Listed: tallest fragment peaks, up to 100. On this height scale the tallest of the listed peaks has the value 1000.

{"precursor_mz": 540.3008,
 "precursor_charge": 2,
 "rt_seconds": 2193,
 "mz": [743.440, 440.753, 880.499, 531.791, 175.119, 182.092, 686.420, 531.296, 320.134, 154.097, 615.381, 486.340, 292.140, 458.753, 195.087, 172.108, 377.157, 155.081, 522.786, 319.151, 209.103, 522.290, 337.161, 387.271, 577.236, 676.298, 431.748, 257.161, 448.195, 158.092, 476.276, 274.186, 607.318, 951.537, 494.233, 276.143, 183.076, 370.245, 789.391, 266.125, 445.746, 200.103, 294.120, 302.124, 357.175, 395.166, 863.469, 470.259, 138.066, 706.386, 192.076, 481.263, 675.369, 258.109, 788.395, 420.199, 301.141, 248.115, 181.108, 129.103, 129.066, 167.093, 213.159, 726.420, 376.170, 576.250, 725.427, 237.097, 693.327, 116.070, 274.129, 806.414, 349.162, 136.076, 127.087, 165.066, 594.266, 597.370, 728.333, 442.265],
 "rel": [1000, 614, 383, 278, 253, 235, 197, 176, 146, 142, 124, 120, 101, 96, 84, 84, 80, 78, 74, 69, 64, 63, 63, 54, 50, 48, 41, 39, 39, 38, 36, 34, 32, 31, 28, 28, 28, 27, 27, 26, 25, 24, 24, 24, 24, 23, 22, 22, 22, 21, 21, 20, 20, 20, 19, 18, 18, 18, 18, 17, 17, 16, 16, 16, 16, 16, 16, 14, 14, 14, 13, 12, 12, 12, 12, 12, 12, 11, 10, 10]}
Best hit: QAHGAEVLVR
Estimated probability: 99%
Alternatives: none found
Mods: none; Chemical formula: C46H78N16O14; Share of listed intensity explained: 82%; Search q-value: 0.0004; Species: Cupriavidus metallidurans; Neutral mass: 1078.587 Da; Peptide ends: one end was not made by the enzyme; Residues the ladder does not order: none
Fragment matches: 129.066 -> internal GA; 158.092 -> y1-NH3; 167.093 -> internal HG-CO; 172.108 -> a2; 175.119 -> y1; 181.108 -> internal AH-CO; 182.092 -> b2-H2O; 183.076 -> b2-NH3; 195.087 -> internal HG; 200.103 -> b2; 209.103 -> internal AH; 213.159 -> internal VL; 257.161 -> y2-NH3; 258.109 -> internal GAE; 266.125 -> internal AHG; 274.186 -> y2; 319.151 -> b3-H2O; 320.134 -> b3-NH3; 337.161 -> b3; 357.175 -> internal GAEV; 370.245 -> y3-NH3; 376.170 -> b4-H2O; 377.157 -> b4-NH3; 387.271 -> y3; 395.166 -> internal HGAE; 431.748 -> y8-H2O++; 440.753 -> y8++; 448.195 -> b5-NH3; 476.276 -> y9++; 486.340 -> y4; 531.296 -> p-H2O++; 531.791 -> p-NH3++; 576.250 -> b6-H2O; 577.236 -> b6-NH3; 594.266 -> b6; 597.370 -> y5-H2O; 615.381 -> y5; 676.298 -> b7-NH3; 686.420 -> y6; 693.327 -> b7; 725.427 -> y7-H2O; 726.420 -> y7-NH3; 743.440 -> y7; 789.391 -> b8-NH3; 806.414 -> b8; 863.469 -> y8-NH3; 880.499 -> y8; 951.537 -> y9

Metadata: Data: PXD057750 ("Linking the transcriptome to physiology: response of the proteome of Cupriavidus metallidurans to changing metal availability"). The sample under study is from Cupriavidus metallidurans CH34. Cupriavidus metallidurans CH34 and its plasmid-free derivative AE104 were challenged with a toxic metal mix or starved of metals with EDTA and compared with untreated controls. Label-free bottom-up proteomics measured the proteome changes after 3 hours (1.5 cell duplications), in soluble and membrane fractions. The sample: medium: Tris-buffered mineral salt medium with sodium gluconate. enzyme=trypsin. Tandem mass spectra were obtained on Orbitrap Exploris 480 by means of HCD fragmentation.